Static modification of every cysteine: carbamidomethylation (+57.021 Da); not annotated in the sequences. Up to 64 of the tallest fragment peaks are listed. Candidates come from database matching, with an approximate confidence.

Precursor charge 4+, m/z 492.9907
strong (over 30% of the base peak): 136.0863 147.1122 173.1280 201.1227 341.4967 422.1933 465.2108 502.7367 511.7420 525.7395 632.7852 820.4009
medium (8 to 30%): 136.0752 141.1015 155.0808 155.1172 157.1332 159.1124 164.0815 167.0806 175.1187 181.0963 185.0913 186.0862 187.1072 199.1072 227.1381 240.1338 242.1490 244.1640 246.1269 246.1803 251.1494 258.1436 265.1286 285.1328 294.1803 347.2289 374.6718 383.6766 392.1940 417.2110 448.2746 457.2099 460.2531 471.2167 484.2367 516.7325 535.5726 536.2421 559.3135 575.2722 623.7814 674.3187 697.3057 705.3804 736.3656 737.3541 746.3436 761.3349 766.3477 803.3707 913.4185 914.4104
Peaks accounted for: y_1 147.1122 | y_2 246.1803 | y_3 347.2289 | y_4 448.2746 | y_6 705.3804 | y_7 820.4009 | b_1 164.0815 | b_2 265.1286 | b_6 766.3477 | b_6++ 383.6766 | b_7 913.4185 | b_7++ 457.2099 | b_8++ 525.7395 | b_9++ 575.2722 | b_10++ 632.7852 | b_10+++ 422.1933 | b_11++ 697.3057 | b_11+++ 465.2108 | b_12++ 761.3349 | y_7-NH3 803.3707 | b_6-H2O++ 374.6718 | b_8-H2O++ 516.7325 | b_10-H2O++ 623.7814 | a_1 136.0863 | internal TV-CO 173.1280 | internal TV 201.1227 | internal FH 285.1328
Candidates, best first: {"[Delta:H(2)C(2)]-HTTERDFHVDEQTTVK": "leaning, 80%"}

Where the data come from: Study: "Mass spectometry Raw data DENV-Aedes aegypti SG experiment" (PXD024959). The study covers Aedes aegypti and Dengue virus. Digestion of the proteins employed trypsin.